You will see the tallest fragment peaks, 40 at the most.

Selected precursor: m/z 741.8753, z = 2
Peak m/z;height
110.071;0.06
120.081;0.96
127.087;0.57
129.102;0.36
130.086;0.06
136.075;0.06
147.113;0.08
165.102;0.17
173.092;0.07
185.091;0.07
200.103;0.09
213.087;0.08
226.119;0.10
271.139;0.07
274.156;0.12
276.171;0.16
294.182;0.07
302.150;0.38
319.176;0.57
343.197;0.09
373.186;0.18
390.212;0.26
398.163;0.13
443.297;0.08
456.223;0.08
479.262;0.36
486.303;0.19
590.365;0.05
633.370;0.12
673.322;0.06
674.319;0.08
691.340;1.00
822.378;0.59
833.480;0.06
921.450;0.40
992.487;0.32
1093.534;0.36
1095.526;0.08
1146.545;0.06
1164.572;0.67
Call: (carb)-FKATAVMPDGQFK - almost certain
PTMs: carbamylation on the N-terminus
Calculated mass: 1481.7337 Da
Precursor mass error: +1.6 ppm
Source protein: Peroxiredoxin-1 (PRDX1, Q06830)
Location: 15-27
Order not fixed by the main ion series: F1-K2, P8-D9, G10-Q11
Fragment annotation: imm(F) = 120.08 | y1-H2O = 129.10 | y1-NH3 = 130.09 | y1 = 147.11 | internal AT = 173.09 | internal PD-CO = 185.09 | internal PD = 213.09 | y2-H2O = 276.17 | y2 = 294.18 | b2-NH3 = 302.15 | b2 = 319.18 | internal ATAV = 343.20 | b3-NH3 = 373.19 | b3 = 390.21 | y4 = 479.26 | y6-NH3 = 674.32 | y6 = 691.34 | y7 = 822.38 | y8 = 921.45 | y9 = 992.49 | y10 = 1093.53 | y11 = 1164.57

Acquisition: The origin of the sample is Homo sapiens. Recorded for this sample: strain: LoVo. For these spectra the fragmentation method was HCD.